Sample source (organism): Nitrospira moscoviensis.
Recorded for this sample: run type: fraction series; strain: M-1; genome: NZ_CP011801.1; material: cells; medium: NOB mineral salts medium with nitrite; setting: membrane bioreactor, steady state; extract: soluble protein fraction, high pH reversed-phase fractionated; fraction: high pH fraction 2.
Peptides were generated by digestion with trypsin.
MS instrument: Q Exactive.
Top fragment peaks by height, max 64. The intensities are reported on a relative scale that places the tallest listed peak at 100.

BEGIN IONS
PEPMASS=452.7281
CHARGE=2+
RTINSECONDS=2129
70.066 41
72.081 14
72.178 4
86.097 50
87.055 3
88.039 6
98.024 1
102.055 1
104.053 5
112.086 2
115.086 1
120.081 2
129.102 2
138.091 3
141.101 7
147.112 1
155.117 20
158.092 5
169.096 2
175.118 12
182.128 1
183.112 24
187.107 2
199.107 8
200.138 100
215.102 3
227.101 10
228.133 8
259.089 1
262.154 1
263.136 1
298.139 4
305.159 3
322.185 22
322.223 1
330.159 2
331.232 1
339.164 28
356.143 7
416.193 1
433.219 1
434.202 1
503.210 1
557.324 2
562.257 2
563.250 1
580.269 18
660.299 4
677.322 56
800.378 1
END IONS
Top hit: NLPEEFR (0.98)
PTMs: none | Chemical formula: C40H61N11O13 | Error: -3.7 ppm | Matched intensity: 78% | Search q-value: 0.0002 | Order taken from the database: N1-L2
Annotated peaks:
70.066 Imm-P
86.097 Imm-L/I
87.055 a1
102.055 Imm-E
112.086 Imm-R-NH3
120.081 Imm-F
158.092 y1-NH3
175.118 y1
199.107 int PE-CO
200.138 a2
227.101 int PE
228.133 b2
259.089 int EE
305.159 y2-NH3
322.185 y2
330.159 y5-H2O++
339.164 y5++
356.143 int PEE
433.219 y3-H2O
434.202 y3-NH3
503.210 int PEEF
562.257 y4-H2O
580.269 y4
660.299 y5-NH3
677.322 y5